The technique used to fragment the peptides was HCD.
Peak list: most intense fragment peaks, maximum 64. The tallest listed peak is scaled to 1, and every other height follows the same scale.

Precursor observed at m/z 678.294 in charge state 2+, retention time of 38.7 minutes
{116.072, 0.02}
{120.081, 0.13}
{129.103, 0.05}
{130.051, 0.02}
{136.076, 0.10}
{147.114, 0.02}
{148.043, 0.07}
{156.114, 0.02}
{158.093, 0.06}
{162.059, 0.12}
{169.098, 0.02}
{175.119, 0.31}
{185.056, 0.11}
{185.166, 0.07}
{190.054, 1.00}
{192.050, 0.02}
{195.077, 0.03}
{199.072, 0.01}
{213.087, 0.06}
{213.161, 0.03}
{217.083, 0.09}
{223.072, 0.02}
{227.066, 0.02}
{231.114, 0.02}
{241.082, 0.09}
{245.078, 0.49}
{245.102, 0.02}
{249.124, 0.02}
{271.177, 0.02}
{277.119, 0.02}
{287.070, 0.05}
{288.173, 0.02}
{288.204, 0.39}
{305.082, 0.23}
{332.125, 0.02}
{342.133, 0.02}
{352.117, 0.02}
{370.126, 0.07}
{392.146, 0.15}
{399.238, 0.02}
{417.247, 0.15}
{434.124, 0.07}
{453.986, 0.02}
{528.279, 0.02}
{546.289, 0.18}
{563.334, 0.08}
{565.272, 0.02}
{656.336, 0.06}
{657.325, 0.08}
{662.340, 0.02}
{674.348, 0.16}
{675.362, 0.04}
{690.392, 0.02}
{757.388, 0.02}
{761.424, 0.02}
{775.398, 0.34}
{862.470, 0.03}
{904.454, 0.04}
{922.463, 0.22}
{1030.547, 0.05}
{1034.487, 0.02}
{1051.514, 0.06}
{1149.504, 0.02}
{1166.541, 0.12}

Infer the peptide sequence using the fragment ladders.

A precursor at m/z 678.294 with charge 2+ means a neutral mass of 1354.573 Da.

y ladder as read from the C-terminus, with water plus a proton (19.018) as the base:
y1 175.119: +156.101 = R
y2 288.204: +113.085 = L/I
y3 417.247: +129.043 = E
y4 546.289: +129.042 = E
y5 674.348: +128.059 = Q
y6 775.398: +101.050 = T
y7 922.463: +147.065 = F
y8 1051.514: +129.051 = E
y9 1166.541: +115.027 = D
From the last y ion to the intact peptide (MH+): 189.04 = M(+15.99) with the terminal +42.01

b series read N-terminus first; origin at a proton (1.007):
b1 190.054: +189.047 = M(+15.99) with the terminal +42.01
b2 305.082: +115.028 = D
b3 434.124: +129.042 = E

The peptide (ac)-M(ox)DEFTQEELR is the match, with a theoretical mass of 1354.571 Da. Telling L from I takes more than these masses.

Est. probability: 99%
Assigned peaks: y1 +R (175.12); y2 +L (288.20); y3 +E (417.25); y4 +E (546.29); y5 +Q (674.35); y6 +T (775.40); y7 +F (922.46); y8 +E (1051.51); y9 +D (1166.54); b1 +(ac)-M(ox) (190.05); b2 +D (305.08); b3 +E (434.12); y1-NH3 (158.09); y2-NH3 (271.18); y3-H2O (399.24); y4-H2O (528.28); y5-H2O (656.34); y5-NH3 (657.33); y6-H2O (757.39); y7-H2O (904.45); y8-NH3 (1034.49); y9-NH3 (1149.50); b2-CH4SO (241.08); b2-H2O (287.07); b3-CH4SO (370.13); a1 (162.06); internal-DE-CO (217.08); internal-DE-H2O (227.07); internal-FT-H2O (231.11); internal-DE (245.08); internal-FT (249.12); internal-EF (277.12); internal-DEF (392.15); imm. F (120.08)